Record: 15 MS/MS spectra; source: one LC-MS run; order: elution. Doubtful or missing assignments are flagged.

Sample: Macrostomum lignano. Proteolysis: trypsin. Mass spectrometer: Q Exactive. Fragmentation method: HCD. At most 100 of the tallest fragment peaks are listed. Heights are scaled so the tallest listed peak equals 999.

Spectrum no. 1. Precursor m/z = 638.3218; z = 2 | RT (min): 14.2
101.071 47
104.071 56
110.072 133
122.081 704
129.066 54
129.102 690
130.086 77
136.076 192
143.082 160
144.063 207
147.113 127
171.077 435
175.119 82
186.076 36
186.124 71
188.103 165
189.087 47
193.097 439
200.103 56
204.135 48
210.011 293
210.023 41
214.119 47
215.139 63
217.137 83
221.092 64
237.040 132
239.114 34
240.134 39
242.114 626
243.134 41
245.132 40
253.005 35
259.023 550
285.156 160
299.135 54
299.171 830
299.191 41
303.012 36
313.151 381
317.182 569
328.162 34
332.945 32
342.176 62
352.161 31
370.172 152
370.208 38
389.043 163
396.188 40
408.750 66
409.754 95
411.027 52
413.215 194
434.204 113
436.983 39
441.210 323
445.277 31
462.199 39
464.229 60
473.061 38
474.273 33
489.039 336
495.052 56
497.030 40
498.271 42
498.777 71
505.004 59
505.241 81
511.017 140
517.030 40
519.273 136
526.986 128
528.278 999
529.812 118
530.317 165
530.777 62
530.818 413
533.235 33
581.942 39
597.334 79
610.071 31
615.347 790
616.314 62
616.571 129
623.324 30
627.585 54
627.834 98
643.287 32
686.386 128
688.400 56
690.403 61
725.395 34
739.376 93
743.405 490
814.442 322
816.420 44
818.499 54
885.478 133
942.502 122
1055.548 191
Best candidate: none found
Neutral mass: 1274.629 Da

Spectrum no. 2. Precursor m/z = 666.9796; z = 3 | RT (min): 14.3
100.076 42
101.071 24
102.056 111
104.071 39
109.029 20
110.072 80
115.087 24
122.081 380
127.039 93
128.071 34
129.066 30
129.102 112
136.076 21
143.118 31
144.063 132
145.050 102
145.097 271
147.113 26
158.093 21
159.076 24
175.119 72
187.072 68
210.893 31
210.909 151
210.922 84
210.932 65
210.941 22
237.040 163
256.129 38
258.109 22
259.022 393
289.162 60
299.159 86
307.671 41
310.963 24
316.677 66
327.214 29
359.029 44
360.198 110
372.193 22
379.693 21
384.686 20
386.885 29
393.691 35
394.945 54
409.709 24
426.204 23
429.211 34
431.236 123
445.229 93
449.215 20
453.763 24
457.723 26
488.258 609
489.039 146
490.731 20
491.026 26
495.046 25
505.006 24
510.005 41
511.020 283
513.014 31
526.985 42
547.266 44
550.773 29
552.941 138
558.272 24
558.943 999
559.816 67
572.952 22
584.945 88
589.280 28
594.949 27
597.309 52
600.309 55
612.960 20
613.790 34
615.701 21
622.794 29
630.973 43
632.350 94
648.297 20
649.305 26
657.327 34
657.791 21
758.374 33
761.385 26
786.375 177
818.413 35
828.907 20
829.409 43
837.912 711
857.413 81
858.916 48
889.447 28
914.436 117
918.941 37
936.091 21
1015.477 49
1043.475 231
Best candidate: unidentified
Neutral mass: 1997.917 Da

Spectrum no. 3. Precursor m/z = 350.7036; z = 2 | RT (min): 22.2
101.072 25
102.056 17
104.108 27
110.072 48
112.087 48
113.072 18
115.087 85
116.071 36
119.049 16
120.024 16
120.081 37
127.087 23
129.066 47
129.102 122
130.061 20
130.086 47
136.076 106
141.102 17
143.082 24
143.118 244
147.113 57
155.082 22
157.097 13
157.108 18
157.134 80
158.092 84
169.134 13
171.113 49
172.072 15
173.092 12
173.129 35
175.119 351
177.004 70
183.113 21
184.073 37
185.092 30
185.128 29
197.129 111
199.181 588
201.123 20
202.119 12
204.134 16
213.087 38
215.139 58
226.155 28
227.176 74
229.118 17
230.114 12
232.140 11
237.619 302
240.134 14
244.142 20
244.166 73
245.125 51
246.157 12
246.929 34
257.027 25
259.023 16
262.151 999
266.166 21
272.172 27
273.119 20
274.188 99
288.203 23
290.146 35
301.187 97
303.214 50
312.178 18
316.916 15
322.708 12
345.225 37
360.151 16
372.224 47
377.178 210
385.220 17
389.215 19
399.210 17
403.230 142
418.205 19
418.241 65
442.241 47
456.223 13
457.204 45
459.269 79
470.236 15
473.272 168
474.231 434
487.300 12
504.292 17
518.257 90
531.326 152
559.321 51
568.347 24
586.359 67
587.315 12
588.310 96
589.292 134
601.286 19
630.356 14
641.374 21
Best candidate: LGASAPGK [75%] or none of these [25%]
Neutral mass: 699.393 Da
Marked peaks: 143.118 a_2, 129.102 y_1-H2O, 301.187 y_3, 147.113 y_1, 171.113 b_2, 372.224 y_4, 130.086 y_1-NH3, 204.134 y_2, 587.315 y_7

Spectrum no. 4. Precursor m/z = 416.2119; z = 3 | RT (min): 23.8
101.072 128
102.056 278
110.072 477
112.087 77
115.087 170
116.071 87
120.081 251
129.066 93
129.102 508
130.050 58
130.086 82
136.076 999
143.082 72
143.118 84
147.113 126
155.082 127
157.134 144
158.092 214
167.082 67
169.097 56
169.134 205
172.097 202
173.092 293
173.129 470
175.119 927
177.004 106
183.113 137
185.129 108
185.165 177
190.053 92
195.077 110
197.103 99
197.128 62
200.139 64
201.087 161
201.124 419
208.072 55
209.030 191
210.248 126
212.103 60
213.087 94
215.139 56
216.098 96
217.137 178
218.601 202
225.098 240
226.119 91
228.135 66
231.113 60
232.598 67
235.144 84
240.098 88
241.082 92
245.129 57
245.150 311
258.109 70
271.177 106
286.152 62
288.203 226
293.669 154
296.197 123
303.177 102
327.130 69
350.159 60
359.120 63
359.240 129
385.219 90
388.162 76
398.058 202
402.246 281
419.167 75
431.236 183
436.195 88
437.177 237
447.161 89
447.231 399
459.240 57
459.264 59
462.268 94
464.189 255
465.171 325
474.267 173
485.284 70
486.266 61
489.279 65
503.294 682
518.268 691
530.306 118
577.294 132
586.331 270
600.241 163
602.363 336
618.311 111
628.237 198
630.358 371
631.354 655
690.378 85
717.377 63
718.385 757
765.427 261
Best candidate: QESHYVTNLR [99%]
Monoisotopic mass: 1245.6102 Da
Neutral mass: 1245.614 Da
Marked peaks: 136.076 imm Y, 175.119 y_1, 503.294 y_4, 110.072 imm H, 602.363 y_5, 465.171 b_4-NH3, 402.246 y_3, 102.056 imm E, 765.427 y_6, 464.189 b_4-H2O, 288.203 y_2, 158.092 y_1-NH3, 628.237 b_5-NH3, 101.072 a_1, 271.177 y_2-NH3, 241.082 b_2-NH3, 385.219 y_3-NH3, 240.098 b_2-H2O, 112.087 imm R-NH3, 388.162 int. SHY, 258.109 b_2, 485.284 y_4-H2O, 327.130 b_3-H2O, 232.598 b_4-H2O^2, 486.266 y_4-NH3

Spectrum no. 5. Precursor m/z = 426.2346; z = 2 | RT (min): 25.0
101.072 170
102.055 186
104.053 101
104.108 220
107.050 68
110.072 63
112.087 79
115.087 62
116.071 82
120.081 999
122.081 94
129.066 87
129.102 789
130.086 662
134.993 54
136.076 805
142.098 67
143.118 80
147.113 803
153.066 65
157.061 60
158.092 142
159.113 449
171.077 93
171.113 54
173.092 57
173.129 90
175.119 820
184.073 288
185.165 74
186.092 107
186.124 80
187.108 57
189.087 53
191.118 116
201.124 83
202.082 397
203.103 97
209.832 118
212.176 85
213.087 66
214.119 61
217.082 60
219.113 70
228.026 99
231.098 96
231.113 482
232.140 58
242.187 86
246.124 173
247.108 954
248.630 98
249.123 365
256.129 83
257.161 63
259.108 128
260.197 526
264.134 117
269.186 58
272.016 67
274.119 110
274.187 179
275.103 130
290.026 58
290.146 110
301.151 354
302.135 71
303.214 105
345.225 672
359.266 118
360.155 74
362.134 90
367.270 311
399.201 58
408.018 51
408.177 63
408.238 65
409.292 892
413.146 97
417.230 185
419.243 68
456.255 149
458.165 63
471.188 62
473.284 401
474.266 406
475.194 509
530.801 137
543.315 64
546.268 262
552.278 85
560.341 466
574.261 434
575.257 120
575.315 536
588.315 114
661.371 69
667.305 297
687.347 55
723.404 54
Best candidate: QYSNVLK [90%]
Monoisotopic mass: 850.4549 Da
Neutral mass: 850.455 Da
Marked peaks: 136.076 imm Y, 147.113 y_1, 129.102 y_1-H2O, 130.086 y_1-NH3, 260.197 y_2, 475.194 b_4-H2O, 560.341 y_5, 574.261 b_5-H2O, 301.151 int. SNV, 417.230 p-H2O^2, 101.072 a_1, 275.103 b_2-NH3, 359.266 y_3, 264.134 a_2, 274.119 b_2-H2O, 362.134 b_3-NH3, 242.187 y_2-H2O, 543.315 y_5-NH3, 687.347 b_6-H2O, 723.404 y_6

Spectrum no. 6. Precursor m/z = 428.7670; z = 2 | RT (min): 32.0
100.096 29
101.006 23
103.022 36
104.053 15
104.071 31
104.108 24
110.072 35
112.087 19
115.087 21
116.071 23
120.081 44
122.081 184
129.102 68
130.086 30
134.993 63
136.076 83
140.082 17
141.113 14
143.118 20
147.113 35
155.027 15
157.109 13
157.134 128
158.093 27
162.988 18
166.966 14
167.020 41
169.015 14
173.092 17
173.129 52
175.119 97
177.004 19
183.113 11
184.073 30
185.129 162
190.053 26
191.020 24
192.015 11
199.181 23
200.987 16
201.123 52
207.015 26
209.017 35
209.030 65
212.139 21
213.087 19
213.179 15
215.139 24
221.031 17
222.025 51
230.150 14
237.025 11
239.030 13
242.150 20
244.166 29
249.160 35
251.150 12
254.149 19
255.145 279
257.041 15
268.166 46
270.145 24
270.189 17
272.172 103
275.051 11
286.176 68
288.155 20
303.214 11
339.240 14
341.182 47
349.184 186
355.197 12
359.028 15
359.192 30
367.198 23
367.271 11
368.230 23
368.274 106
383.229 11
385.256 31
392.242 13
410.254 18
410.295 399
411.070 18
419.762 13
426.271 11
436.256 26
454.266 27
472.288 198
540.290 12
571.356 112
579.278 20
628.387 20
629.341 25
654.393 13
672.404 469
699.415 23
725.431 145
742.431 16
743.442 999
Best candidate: not identified
Neutral mass: 855.519 Da

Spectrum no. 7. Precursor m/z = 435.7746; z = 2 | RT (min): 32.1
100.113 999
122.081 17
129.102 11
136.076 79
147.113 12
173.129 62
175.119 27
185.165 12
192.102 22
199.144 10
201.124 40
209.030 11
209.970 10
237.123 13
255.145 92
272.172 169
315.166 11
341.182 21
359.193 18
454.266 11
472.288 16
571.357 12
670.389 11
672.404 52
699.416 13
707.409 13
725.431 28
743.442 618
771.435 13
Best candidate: ALTLSLPR [60%] or none of these [40%]
Neutral mass: 869.535 Da
Marked peaks: 272.172 y_2, 255.145 y_2-NH3, 175.119 y_1, 472.288 y_4

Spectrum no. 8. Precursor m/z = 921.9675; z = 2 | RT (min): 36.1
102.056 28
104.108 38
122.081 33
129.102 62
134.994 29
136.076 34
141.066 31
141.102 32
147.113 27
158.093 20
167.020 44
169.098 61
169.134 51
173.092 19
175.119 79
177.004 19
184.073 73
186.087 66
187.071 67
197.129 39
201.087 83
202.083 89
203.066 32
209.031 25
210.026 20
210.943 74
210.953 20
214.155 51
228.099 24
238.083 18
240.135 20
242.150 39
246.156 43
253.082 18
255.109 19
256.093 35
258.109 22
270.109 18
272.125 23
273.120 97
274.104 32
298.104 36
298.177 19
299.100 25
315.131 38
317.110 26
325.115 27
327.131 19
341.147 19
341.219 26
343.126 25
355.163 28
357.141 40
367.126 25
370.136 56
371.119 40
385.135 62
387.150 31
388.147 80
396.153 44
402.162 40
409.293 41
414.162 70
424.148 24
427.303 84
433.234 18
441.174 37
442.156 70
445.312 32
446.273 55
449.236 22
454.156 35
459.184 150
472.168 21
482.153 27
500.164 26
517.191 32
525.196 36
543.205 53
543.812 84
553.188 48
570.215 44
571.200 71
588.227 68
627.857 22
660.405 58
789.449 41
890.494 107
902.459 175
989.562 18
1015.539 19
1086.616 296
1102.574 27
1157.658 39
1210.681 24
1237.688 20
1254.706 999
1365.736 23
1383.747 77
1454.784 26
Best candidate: unassigned
Neutral mass: 1841.920 Da

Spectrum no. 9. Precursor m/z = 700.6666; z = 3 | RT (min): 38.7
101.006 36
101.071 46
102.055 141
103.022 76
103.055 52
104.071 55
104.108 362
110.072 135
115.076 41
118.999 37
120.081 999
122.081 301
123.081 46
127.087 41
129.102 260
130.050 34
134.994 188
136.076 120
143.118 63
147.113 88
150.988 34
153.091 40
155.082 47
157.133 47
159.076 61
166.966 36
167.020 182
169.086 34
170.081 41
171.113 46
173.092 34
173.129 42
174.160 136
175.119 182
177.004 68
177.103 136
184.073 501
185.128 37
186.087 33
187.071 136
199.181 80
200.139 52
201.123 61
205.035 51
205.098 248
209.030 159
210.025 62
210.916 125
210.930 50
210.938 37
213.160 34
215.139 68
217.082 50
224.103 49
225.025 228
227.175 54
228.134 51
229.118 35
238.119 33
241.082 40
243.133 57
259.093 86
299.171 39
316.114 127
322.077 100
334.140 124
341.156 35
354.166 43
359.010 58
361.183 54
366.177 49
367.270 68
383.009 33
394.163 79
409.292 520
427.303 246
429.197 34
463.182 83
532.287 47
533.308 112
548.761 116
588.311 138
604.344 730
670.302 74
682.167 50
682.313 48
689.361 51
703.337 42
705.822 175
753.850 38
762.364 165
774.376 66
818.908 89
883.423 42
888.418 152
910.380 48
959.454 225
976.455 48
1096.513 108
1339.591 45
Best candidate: unidentified
Neutral mass: 2098.978 Da
A peptide near this m/z would explain some peaks: FGEELLANEHANADNIGER/3 at m/z 700.33, with 175.119 y_1, 205.098 b_2, 334.140 b_3, 361.183 y_3, 463.182 b_4, 588.311 y_5, 703.337 y_6, 774.376 y_7, 888.418 y_8, 959.454 y_9, 1096.513 y_10, 1339.591 y_12

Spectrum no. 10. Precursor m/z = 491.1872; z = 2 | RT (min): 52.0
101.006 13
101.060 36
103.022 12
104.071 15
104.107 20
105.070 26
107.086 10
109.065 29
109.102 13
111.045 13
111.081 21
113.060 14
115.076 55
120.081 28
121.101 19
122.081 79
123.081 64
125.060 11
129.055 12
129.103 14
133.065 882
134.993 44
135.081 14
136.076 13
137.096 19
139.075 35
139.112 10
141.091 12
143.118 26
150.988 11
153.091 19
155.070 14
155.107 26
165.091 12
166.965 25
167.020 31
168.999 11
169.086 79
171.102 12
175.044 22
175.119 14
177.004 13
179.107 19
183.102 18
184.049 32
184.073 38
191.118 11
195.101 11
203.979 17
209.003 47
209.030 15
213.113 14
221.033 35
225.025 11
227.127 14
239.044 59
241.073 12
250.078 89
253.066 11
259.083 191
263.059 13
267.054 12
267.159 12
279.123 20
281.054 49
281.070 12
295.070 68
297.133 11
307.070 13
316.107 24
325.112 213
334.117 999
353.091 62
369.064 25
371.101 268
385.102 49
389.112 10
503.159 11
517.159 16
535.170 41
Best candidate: unknown
Neutral mass: 980.360 Da

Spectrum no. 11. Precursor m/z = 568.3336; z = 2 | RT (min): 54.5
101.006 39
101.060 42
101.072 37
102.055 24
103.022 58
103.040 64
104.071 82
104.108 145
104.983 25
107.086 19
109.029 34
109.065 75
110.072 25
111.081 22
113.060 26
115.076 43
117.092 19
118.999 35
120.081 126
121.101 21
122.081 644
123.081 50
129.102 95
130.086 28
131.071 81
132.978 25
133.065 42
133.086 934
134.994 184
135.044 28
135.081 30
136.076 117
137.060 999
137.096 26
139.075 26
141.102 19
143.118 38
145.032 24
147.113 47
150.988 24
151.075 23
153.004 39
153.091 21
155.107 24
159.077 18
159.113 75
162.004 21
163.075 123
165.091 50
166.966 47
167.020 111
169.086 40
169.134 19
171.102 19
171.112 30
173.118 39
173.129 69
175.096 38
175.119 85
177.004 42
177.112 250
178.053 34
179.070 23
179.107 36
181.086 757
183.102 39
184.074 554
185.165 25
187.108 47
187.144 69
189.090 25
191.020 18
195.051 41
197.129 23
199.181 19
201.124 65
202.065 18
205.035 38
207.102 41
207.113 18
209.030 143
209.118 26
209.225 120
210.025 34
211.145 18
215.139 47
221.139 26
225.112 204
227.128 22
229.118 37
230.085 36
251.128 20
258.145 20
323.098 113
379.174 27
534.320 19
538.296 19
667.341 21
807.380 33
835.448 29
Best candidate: none found
Neutral mass: 1134.653 Da

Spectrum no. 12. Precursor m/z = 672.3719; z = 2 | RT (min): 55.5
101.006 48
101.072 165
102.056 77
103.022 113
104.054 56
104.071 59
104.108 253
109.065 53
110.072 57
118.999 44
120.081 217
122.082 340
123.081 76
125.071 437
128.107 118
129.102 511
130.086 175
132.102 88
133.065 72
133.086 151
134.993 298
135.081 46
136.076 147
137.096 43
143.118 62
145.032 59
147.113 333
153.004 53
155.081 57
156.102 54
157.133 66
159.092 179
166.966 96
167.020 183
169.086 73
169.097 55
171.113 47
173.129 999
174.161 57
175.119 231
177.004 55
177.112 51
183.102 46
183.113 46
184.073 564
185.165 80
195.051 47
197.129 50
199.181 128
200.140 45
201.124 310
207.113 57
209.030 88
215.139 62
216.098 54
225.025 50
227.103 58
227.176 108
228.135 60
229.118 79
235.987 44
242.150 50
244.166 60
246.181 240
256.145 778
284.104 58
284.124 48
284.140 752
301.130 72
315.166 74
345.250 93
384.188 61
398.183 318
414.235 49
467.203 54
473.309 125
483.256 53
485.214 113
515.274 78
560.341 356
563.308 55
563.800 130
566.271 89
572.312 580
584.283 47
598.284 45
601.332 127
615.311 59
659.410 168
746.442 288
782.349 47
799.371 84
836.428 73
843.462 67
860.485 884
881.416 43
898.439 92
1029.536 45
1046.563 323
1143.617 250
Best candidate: unknown
Neutral mass: 1342.729 Da

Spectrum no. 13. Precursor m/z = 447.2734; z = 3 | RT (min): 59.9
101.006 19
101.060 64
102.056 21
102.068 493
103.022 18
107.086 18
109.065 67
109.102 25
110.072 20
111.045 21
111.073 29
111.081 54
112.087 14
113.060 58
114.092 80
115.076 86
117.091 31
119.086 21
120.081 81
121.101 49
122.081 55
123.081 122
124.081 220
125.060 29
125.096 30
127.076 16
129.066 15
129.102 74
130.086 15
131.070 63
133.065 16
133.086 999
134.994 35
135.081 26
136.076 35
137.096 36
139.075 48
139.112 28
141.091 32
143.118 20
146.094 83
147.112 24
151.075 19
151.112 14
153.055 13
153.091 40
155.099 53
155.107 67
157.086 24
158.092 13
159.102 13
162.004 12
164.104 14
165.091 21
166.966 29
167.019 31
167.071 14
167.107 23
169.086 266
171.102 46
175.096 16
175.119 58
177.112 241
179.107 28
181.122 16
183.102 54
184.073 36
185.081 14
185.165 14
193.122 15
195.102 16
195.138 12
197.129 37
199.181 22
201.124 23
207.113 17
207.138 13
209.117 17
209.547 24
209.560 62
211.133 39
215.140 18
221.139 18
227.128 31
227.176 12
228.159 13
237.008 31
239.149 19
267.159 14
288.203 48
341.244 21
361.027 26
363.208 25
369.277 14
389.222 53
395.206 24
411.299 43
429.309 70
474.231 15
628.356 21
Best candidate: unknown
Neutral mass: 1338.798 Da

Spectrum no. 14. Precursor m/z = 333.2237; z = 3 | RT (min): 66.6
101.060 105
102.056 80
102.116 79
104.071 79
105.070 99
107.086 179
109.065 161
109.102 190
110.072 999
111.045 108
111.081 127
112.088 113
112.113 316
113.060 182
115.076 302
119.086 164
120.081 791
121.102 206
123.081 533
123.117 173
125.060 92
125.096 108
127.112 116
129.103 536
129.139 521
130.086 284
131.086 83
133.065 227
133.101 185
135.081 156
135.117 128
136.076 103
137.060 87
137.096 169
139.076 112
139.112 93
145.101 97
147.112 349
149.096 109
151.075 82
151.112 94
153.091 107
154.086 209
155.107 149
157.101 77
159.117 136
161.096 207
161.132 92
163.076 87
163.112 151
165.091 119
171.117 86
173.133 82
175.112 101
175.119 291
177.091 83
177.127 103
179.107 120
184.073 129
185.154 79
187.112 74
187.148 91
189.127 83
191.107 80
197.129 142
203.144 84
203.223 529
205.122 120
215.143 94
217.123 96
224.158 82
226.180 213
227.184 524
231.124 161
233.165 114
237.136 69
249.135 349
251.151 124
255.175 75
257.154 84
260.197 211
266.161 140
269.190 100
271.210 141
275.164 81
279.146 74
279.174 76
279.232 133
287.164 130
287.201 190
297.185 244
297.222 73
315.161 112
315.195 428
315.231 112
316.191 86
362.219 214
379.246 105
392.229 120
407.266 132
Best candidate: KHLLVFLK [40%] or none of these [60%]
Neutral mass: 996.649 Da
Marked peaks: 110.072 imm H, 120.081 imm F, 129.103 y_1-H2O, 147.112 y_1, 249.135 b_2-NH3, 130.086 y_1-NH3, 362.219 b_3-NH3, 260.197 y_2, 287.201 b_5-H2O^2, 266.161 b_2, 407.266 y_3, 379.246 b_3

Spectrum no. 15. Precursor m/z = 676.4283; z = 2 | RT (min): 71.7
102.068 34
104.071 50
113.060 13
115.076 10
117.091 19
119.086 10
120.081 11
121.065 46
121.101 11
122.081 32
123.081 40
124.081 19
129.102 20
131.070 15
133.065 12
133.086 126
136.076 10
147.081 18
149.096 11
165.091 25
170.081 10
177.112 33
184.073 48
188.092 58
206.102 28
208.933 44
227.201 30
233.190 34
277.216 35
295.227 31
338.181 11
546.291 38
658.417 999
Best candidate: unidentified
Neutral mass: 1350.842 Da